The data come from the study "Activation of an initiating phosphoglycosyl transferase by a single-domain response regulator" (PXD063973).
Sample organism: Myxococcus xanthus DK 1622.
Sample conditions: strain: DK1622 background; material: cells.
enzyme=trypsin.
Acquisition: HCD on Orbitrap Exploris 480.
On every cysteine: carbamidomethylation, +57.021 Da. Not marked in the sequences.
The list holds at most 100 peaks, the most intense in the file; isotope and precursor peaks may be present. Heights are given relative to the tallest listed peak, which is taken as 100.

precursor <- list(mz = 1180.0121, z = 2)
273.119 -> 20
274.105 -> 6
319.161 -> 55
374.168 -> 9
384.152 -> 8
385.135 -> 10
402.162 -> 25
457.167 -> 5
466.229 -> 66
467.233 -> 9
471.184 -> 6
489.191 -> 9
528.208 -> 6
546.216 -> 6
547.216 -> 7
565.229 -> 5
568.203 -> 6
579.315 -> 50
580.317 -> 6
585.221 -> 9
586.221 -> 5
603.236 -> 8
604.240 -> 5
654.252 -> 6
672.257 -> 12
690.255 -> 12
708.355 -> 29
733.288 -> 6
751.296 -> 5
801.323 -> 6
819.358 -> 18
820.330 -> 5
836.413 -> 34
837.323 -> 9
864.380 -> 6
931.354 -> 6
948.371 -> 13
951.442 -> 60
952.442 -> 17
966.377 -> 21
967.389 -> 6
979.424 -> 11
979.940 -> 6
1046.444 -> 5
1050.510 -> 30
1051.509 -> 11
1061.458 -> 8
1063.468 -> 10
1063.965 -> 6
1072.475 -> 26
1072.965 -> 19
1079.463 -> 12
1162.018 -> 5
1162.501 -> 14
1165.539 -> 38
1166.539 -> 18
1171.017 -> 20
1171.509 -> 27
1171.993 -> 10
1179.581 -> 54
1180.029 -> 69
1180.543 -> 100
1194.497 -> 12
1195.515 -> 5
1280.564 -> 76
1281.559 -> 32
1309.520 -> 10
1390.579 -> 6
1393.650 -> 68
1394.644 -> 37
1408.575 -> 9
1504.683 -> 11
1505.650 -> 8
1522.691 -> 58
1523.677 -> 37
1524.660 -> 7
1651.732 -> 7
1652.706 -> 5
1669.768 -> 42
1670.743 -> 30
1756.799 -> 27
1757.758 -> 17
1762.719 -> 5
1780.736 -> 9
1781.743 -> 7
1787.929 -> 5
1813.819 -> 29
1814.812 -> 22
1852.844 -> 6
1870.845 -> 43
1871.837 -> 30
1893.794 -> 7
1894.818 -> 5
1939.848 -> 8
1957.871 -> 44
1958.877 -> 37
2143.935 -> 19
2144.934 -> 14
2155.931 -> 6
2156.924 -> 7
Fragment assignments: y3 at 319.161, y4 at 466.229, y5 at 579.315, y6 at 708.355, y7 at 836.413, y8 at 951.442, y9 at 1050.510, y10 at 1165.539, y11 at 1280.564, y12 at 1393.650, y13 at 1522.691, y14 at 1669.768, y15 at 1756.799, y16 at 1813.819, y17 at 1870.845, y18 at 1957.871, y18^2+ at 979.424, y20 at 2143.935, y20^2+ at 1072.475, b3 at 273.119, b4 at 402.162, b5 at 489.191, b6 at 546.216, b7 at 603.236, b10 at 966.377, b11 at 1079.463, b12 at 1194.497, b13 at 1309.520, b14 at 1408.575, b17 at 1780.736, b18 at 1893.794, y13-18 at 1504.683, y13-17 at 1505.650, y14-18 at 1651.732, y17-18 at 1852.844, y18-18 at 1939.848, y20-18^2+ at 1063.468, b4-18 at 384.152, b4-17 at 385.135, b5-18 at 471.184, b6-18 at 528.208, b7-18 at 585.221, b8-18 at 672.257, b10-18 at 948.371, b11-18 at 1061.458, b14-18 at 1390.579, b17-18 at 1762.719, a4 at 374.168, prec-18^2+ at 1171.017, int GES at 274.105, y4 M+1 at 467.233, y5 M+1 at 580.317, b7-18 M+1 at 586.221, b7 M+1 at 604.240, y8 M+1 at 952.442, b10 M+1 at 967.389, y9 M+1 at 1051.509, y20-18^2+ M+1 at 1063.965, y10 M+1 at 1166.539, prec-18^2+ M+1 at 1171.509, y11 M+1 at 1281.559, y12 M+1 at 1394.644, b17 M+1 at 1781.743, y16 M+1 at 1814.812, y17 M+1 at 1871.837, y18 M+1 at 1958.877, y20 M+1 at 2144.934
Potential peptides:
* SQGESGGSFELDDVDQELFDGK, 99%
Mods: none
Molecular formula: C99H147N25O42
Error: -1.7 ppm
Intensity explained: 73%
Bonds covered: 18 of 21
Species: Myxococcus xanthus
Precursor neutral mass: 2358.010 Da
Residues the ladder does not order: S1-Q2, D20-K22